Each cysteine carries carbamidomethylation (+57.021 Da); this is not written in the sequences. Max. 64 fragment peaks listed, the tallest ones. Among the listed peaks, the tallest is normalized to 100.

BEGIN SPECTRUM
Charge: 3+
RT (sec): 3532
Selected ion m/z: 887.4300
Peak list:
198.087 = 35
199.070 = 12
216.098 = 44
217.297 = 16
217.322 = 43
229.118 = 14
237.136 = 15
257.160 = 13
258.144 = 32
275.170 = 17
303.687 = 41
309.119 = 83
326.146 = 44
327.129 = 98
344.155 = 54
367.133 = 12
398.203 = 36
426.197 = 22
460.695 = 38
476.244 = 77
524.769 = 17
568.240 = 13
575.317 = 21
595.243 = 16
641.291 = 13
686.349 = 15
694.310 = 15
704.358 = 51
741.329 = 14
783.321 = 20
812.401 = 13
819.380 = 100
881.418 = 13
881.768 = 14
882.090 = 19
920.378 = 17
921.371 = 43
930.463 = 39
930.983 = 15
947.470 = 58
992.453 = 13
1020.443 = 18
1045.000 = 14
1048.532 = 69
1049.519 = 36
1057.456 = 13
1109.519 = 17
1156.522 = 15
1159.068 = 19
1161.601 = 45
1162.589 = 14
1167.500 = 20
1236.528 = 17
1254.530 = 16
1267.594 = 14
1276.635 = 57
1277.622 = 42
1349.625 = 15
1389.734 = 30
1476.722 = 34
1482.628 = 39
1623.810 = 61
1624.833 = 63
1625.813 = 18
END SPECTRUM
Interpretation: QSQVENDHVFSIDLTKDEVSNQK [secure, 99%]
Mods: none; Precursor mass error: -1.6 ppm; Explained intensity: 69%; Backbone bonds with an ion: 16 of 22; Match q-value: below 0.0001; Protein match: Aminopeptidase (pepC, A0AAX1K125); Location: 42-64; Precursor neutral mass: 2659.268 Da; Order not fixed by the main ion series: Q1-S2, N6-D7, H8-V9, F10-S11, S20-N21, Q22-K23
Matched peaks:
198.09  b2-H2O
199.07  b2-NH3
216.10  b2
229.12  int(VE)
257.16  y2-H2O
258.14  y2-NH3
275.17  y2
326.15  b3-H2O
327.13  b3-NH3
344.16  b3
367.13  int(NDH)
426.20  b4-NH3
460.70  b8-H2O^2
476.24  y4
524.77  y9^2
575.32  y5
686.35  y6-H2O
704.36  y6
741.33  b13-H2O^2
783.32  b7-H2O
812.40  y14^2
819.38  y7
881.42  parent-H2O^3
881.77  parent-NH3^3
920.38  b8-H2O
921.37  b8-NH3
930.46  y16^2
947.47  y8
1020.44  b9-NH3
1045.00  y18^2
1048.53  y9
1109.52  y19^2
1159.07  y20^2
1161.60  y10
1167.50  b10-NH3
1254.53  b11-NH3
1276.64  y11
1389.73  y12
1482.63  b13-NH3
1623.81  y14

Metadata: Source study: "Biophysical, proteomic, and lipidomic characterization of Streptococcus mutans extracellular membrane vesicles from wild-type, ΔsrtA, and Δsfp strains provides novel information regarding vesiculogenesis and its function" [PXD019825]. Sample species: Streptococcus mutans serotype C. Sample conditions: material: cytoplasmic membrane; medium: Terleckyj defined medium; genotype: wild type. Peptides were generated by digestion with trypsin. The peptides were measured on Q Exactive HF.